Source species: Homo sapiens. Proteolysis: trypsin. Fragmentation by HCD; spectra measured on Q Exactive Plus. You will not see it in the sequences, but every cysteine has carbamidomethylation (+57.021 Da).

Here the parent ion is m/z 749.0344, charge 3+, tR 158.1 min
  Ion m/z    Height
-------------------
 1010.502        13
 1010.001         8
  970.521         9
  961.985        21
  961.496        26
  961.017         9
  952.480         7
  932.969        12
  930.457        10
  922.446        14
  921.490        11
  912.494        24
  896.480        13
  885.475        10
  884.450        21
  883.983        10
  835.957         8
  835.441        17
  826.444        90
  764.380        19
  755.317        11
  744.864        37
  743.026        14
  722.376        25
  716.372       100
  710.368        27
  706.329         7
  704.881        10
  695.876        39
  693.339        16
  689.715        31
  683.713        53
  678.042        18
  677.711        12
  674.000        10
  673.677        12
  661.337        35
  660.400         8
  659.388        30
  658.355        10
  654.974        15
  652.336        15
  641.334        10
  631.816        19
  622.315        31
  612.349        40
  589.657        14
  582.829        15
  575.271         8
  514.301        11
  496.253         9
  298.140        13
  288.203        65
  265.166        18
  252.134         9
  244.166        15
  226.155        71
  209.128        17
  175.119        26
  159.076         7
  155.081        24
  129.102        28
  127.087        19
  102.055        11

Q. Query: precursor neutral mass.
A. It comes to 2244.081 Da, via (m/z − 1.00728) × 3.

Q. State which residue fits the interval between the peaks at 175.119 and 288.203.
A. The spacing of 113.084 matches leucine or isoleucine (L/I), whose residue mass is 113.084.

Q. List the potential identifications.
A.
- KPGPPLS(+79.97)PEIRS(+79.97)PAGSPELR, 99%

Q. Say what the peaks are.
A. 102.06 immonium E | 127.09 internal-PG-28 | 155.08 internal-PG | 175.12 y1 | 209.13 y3^2 | 226.16 b2 | 252.13 internal-PGP | 265.17 b3-18 | 288.20 y2 | 514.30 y4 | 575.27 y10^2 | 582.83 y11-98^2 | 631.82 y11^2 | 654.97 y17^3 | 658.36 y6 | 659.39 b7-98 | 661.34 b12-98^2 | 695.88 y13-98^2 | 706.33 y19^3 | 716.37 precursor-98^3 | 743.03 precursor-18^3 | 744.86 y13^2 | 826.44 y8 | 884.45 y16-98^2 | 885.48 b9-98 | 930.46 b18-98^2 | 932.97 y17-98^2 | 1010.00 y19-98^2 | 1010.50 y19-98^2+i